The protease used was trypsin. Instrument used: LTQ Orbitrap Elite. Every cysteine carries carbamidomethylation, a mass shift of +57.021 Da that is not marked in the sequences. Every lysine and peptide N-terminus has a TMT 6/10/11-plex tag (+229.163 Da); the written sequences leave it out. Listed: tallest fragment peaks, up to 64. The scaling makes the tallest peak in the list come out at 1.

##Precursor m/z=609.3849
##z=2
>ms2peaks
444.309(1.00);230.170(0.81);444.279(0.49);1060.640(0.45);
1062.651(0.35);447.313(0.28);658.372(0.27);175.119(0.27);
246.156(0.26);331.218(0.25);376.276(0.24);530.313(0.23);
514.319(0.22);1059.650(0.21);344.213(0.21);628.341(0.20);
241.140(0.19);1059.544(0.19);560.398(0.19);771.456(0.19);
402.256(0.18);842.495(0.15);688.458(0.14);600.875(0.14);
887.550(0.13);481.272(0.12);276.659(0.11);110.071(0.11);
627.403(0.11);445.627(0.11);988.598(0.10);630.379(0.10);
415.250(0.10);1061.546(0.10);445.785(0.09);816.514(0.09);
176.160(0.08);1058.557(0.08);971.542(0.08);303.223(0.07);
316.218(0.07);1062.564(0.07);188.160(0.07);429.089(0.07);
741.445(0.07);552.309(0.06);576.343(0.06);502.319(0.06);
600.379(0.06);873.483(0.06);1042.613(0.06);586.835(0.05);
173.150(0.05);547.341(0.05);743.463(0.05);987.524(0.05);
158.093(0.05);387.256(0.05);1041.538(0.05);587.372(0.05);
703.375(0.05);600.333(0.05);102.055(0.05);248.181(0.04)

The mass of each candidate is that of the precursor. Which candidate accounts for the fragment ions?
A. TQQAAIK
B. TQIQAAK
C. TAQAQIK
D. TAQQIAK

Option: D; peptide: TAQQIAK. The number of matched b and y ions is 8 for A, 7 for B, 9 for C and 13 for D.

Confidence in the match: confident, 99%
Ion assignments: 376.276 = y1, 447.313 = y2, 560.398 = y3, 688.458 = y4, 816.514 = y5, 887.550 = y6, 444.279 = y6(2+), 331.218 = b1, 402.256 = b2, 530.313 = b3, 658.372 = b4, 771.456 = b5, 842.495 = b6, 303.223 = a1, 502.319 = a3, 630.379 = a4, 743.463 = a5, 600.379 = p-H2O(2+), 600.875 = p-NH3(2+), 230.170 = intact tag